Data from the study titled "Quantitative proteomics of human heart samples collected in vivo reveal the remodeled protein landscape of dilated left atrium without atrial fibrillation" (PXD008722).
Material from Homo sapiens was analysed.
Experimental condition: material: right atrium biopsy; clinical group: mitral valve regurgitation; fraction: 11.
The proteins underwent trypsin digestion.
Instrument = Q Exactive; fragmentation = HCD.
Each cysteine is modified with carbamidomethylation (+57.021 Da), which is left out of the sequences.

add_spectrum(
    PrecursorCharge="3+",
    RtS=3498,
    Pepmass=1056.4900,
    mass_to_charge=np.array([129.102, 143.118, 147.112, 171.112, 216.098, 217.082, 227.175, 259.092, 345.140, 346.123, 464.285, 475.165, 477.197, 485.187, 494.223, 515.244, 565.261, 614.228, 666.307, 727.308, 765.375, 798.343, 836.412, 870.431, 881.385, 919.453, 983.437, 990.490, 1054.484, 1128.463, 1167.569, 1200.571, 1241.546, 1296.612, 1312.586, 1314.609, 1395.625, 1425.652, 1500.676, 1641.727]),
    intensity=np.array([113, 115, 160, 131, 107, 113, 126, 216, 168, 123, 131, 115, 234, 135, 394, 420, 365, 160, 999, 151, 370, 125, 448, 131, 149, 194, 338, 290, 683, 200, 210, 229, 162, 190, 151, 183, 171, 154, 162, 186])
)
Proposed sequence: AVTNEPEEEELATLSEEEIAM[+15.9949]AVTAW[+31.9898]EK
Confidence: 90%
Next best: none in contention
PTMs: oxidation on M21 and dioxidation on W26
Formula: C134H211N31O55S
Calculated monoisotopic mass: 3166.4388 Da
Mass error: +3.0 ppm
Share of listed intensity explained: 83%
Cleavages seen: 16 of 27
Stretches of unproven order: A1-V2, T3-E5, P6-E10, T13-L14, S15-E16, A20-M21, W26-E27
Identified fragments:
129.10 y1-H2O
143.12 a2
147.11 y1
171.11 b2
216.10 int. TN
217.08 int. SE
259.09 int. EE
345.14 int. TNE
346.12 int. SEE
475.17 int. SEEE
477.20 y3-NH3
485.19 int. EPEE
494.22 y3
515.24 b5
565.26 y4
614.23 int. PEEEE
666.31 y5
727.31 int. PEEEEL
765.38 y6
836.41 y7
919.45 y8-CH4SO
990.49 y9-CH4SO
1054.48 y9
1128.46 b10
1167.57 y10
1241.55 b11
1296.61 y11
1312.59 b12
1395.63 b13-H2O
1425.65 y12
1641.73 y14